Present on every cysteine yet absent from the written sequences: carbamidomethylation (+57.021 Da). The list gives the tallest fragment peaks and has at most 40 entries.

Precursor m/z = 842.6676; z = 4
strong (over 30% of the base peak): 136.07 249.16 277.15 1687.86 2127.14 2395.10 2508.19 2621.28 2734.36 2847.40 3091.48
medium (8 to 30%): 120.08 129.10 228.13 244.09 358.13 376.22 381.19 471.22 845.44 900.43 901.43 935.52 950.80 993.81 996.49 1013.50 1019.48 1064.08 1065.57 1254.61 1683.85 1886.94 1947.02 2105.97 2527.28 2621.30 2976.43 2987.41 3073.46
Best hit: no confident match

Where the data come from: Species in the dataset: Homo sapiens and Mus musculus. Conditions of this sample: method: HCD, Orbitrap MS/MS peak list (MaxQuant). Cleavage enzyme: trypsin. Fragment m/z values are singly charged equivalents where a charge could be assigned, and as recorded otherwise.